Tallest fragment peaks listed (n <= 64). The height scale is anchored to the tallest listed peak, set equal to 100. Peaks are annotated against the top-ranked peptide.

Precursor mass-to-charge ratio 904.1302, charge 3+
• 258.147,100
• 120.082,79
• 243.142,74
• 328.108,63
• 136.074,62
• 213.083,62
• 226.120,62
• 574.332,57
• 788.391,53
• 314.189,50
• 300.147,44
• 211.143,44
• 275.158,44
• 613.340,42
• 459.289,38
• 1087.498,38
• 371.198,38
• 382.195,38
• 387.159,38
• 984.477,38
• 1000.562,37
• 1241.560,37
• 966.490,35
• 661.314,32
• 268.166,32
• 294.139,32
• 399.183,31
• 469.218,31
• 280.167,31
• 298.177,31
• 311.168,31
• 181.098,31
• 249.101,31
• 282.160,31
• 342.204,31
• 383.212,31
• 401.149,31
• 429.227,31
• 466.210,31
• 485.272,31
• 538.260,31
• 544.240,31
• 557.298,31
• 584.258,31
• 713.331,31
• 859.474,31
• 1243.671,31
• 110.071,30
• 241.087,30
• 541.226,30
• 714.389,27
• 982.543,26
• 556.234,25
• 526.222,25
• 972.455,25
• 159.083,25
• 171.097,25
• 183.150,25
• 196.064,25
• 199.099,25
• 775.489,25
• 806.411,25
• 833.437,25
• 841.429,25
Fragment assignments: 243.142: b4²⁺, 258.147: y2-NH3, 342.204: internal LID, 459.289: y4, 485.272: b4, 544.240: b9²⁺, 557.298: y5-NH3, 584.258: b10-NH3²⁺, 613.340: b5, 714.389: b6, 972.455: b8, 982.543: y9-H2O, 1000.562: y9, 1087.498: b9, 1241.560: b11
Candidate: LENKQTEEDPGVQELEALIDAIQK, 90%
Modified residues: none | Elemental formula: C116H192N30O44 | Intensity explained: 25% | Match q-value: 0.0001 | Protein: EF-hand domain-containing protein 1 (EFHC1, G1T2L0) | Residues: 529-552 | Species: Oryctolagus cuniculus | Measured neutral mass: 2709.369 Da | Order not shown by the fragments: L1-K4, P10-G11, V12-L15, E16-D20, A21-K24

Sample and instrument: The sample is from Oryctolagus cuniculus cuniculus. Experimental condition: strain: paternal line R; material: spermatozoa. enzyme=trypsin. Run on TripleTOF 5600.